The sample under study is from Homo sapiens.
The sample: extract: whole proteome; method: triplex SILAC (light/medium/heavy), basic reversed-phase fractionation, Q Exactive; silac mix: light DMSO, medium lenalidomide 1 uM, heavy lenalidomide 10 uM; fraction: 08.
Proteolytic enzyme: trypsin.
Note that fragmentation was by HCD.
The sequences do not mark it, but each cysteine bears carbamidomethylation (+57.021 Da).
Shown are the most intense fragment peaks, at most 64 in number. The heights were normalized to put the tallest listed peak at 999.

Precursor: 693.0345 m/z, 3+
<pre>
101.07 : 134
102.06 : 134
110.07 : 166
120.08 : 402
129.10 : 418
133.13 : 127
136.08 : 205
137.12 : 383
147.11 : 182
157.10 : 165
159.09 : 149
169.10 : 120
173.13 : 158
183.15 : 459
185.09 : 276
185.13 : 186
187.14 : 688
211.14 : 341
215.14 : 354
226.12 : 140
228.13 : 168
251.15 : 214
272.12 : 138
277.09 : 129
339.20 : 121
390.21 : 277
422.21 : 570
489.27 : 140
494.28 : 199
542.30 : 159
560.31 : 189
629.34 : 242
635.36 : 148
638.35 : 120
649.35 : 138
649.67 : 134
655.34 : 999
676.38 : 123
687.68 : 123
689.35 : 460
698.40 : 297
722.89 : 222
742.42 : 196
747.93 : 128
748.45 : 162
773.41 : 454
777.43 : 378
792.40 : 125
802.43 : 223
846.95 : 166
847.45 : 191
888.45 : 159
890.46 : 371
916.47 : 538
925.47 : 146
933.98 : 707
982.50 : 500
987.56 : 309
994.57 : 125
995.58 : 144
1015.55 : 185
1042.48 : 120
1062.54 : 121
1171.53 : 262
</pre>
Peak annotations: 147.11 y1+ +K, 489.27 y5+, 560.31 y6+ +A, 689.35 y7+ +E, 802.43 y8+ +I, 916.47 y9+ +N, 1015.55 y10+ +V, 722.89 y14++, 773.41 y15++ +T, 846.95 y16++ +F, 890.46 y17++ +S, 933.98 y18++ +S, 982.50 y19++ +P, 655.34 y19+++, 211.14 b2+ +IP, 1062.54 b10+, 129.10 y1-H2O+, 925.47 y18-NH3++, 183.15 a2+, 228.13 internal-AVG, 272.12 internal-PSS, 102.06 immonium E, 120.08 immonium F, 847.45 y16++ isotope
Putative peptide: IPSSFTSVDKVNIEAVGGEK (0.99)
PTMs: none; Molecular formula: C91H149N23O32; Precursor mass error: +3.7 ppm; Share of listed intensity explained: 48%; Measured neutral mass: 2076.082 Da